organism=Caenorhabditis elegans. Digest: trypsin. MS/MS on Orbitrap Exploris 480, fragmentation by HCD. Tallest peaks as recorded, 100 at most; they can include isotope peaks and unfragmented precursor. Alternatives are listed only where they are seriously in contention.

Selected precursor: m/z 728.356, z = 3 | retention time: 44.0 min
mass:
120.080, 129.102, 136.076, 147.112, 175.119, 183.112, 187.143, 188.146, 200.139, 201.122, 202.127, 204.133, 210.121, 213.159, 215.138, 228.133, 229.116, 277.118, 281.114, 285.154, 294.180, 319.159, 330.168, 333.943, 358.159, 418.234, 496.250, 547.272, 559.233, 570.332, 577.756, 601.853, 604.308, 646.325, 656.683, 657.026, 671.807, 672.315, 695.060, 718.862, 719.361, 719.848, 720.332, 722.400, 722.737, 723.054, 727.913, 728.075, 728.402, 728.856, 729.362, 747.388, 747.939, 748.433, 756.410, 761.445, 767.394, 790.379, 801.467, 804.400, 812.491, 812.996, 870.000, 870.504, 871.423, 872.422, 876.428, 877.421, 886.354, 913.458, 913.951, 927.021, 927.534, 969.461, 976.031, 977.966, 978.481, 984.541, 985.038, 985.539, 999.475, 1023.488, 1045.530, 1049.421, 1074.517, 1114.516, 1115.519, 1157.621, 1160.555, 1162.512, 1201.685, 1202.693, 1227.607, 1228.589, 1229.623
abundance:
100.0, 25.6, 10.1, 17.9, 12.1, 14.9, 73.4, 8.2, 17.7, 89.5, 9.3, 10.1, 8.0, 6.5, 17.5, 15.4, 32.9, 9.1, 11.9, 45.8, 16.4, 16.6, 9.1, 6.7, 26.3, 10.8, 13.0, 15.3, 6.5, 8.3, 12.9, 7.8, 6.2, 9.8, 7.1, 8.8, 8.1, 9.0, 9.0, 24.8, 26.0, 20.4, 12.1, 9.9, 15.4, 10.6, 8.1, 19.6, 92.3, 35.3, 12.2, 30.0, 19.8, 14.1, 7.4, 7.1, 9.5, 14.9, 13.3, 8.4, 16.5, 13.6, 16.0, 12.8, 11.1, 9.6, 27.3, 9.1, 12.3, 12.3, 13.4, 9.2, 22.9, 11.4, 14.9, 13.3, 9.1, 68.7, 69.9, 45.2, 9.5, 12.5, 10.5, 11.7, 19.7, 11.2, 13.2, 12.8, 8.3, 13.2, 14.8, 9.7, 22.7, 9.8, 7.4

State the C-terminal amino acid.
The residue is lysine (K).

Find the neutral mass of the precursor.
2182.046 Da; that is (m/z − 1.00728) times 3.

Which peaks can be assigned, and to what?
120.080 -> F immonium | 129.102 -> y(1)-H2O | 147.112 -> y(1) | 201.122 -> a(2) | 202.127 -> a(2) 13C | 204.133 -> y(2) | 229.116 -> b(2) | 319.159 -> y(3) | 330.168 -> a(3) | 358.159 -> b(3) | 418.234 -> y(4) | 547.272 -> y(5) | 747.388 -> y(7) | 790.379 -> y(14)^2+ | 876.428 -> y(8) | 913.458 -> y(16)^2+ | 913.951 -> y(16)^2+ 13C | 969.461 -> y(17)-NH3^2+ | 977.966 -> y(17)^2+ | 1023.488 -> y(9) | 1160.555 -> b(10)

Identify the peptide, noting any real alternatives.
{"DLEFVKGENQFETVEVDGK": "99%"}